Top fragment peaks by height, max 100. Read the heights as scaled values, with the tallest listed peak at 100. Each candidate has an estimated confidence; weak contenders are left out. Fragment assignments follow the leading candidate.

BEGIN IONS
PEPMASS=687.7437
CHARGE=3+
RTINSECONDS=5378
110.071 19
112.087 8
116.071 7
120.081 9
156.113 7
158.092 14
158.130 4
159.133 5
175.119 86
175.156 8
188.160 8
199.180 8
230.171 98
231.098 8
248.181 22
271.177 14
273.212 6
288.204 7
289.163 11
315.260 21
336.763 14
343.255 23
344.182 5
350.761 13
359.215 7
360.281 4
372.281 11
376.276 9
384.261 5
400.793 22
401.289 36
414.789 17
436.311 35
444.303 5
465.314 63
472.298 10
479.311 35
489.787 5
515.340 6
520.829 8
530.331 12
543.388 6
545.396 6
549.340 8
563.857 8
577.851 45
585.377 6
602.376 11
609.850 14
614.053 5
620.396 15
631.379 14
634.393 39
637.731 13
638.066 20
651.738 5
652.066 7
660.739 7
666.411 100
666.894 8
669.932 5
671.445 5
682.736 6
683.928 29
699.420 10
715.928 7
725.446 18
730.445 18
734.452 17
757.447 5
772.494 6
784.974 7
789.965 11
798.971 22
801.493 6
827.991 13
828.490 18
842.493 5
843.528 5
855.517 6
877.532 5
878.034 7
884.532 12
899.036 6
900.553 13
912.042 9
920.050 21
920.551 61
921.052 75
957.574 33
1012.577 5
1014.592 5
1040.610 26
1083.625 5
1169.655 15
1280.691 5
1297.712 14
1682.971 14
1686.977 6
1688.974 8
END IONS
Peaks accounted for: 112.087 = imm. R-17, 158.092 = y1-17, 175.119 = y1, 230.171 = whole tag, 271.177 = y2-17, 288.204 = y2, 315.260 = a1, 343.255 = b1, 344.182 = internal-TEL, 350.761 = b2^2, 384.261 = y3-17, 401.289 = y3, 414.789 = b3^2, 479.311 = b4^2, 530.331 = y4, 609.850 = b7^2, 631.379 = y5, 666.411 = p-64^3, 715.928 = b9^2, 730.445 = y6, 757.447 = b10-18^2, 843.528 = y7, 900.553 = y8, 957.574 = y9, 1040.610 = y10-64, 1169.655 = y11-64, 1297.712 = y12-64
Sequence: (tmt)-LK(tmt)QEM(ox)GGIVTELIR
How sure: confident
Modifications: a TMT 6/10/11-plex tag on the N-terminus, a TMT 6/10/11-plex tag on K2 and oxidation on M5; Molecular formula: C85[13C]8H163N21[15N]2O26S; Monoisotopic mass: 2060.2069 Da; Precursor mass error: +1.1 ppm; Share of listed intensity explained: 41%; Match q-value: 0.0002; Source protein: CD82 antigen (CD82, P27701); Organism: Homo sapiens

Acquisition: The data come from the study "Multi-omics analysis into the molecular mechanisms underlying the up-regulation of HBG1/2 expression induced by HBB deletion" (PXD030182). organism=Homo sapiens. Digest: trypsin. Mass spectrometer: LTQ Orbitrap. Fragmentation method: HCD.